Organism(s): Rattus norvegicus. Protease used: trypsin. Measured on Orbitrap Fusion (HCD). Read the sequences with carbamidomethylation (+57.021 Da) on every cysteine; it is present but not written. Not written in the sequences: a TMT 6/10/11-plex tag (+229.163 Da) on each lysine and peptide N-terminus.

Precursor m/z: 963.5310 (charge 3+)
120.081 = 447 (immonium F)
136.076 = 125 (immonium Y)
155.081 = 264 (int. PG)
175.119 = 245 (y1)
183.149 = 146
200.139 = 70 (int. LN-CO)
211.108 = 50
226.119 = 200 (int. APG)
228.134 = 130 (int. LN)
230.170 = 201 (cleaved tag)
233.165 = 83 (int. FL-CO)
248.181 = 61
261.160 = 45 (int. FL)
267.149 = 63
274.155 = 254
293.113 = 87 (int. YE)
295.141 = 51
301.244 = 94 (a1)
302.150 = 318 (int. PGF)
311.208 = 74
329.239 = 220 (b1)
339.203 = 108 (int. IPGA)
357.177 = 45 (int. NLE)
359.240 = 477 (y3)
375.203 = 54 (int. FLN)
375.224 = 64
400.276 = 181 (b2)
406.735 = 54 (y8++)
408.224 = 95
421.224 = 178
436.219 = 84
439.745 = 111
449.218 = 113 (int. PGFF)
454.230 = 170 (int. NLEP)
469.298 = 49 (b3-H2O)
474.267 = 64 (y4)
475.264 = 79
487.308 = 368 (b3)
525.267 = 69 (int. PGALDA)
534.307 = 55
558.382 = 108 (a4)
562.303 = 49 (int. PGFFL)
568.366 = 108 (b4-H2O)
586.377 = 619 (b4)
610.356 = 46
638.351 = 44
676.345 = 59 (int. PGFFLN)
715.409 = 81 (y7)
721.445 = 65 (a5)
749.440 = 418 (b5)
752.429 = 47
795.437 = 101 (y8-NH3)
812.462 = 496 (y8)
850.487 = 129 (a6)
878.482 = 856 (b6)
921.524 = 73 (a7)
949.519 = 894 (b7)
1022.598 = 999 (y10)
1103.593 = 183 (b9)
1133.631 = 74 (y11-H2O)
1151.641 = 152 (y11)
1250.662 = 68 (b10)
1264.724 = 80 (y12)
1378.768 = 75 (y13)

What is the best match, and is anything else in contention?
* VASVYEAPGFFLNLEPIPGALDALR	confident, 99%